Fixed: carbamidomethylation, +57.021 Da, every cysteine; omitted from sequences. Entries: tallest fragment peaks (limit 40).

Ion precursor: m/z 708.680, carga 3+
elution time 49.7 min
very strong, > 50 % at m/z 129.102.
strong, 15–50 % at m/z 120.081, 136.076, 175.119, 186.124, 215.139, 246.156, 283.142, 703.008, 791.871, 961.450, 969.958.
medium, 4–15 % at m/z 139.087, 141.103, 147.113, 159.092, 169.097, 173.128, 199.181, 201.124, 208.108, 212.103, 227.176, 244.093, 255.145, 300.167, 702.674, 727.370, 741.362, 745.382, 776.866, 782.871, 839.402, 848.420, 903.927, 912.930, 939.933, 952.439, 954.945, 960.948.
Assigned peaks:
169.10  b2-NH3
173.13  int(IS-CO)
175.12  y1
186.12  b2
201.12  int(IS)
244.09  int(NE)
246.16  y2
283.14  b3-NH3
300.17  b3
702.67  precursor-H2O+++
703.01  precursor-NH3+++
727.37  y6-H2O
745.38  y6
782.87  y14-H2O++
791.87  y14++
839.40  y15-H2O++
848.42  y15++
903.93  y16-H2O++
912.93  y16++
939.93  b17++
960.95  y17-H2O++
961.45  y17-NH3++
969.96  y17++
Peptide: GKNEIASEISALQEQLEAR, carrying a calcium ion in place of two protons (+37.947 Da) at an undetermined site [40%] / other [60%]
Observed mass: 2123.018 Da

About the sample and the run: This one is from Salmo salar. Serum diluted in Tris/SDS buffer, reduced with DTT, FASP clean-up, iodoacetamide alkylation, trypsin digestion, C18 StageTip desalting; 60 min C18 nanoLC gradient, Q Exactive data-dependent top-12 HCD, label-free. Sample conditions: material: blood serum. Protease: trypsin. Acquisition details: instrument Q Exactive, fragmentation HCD.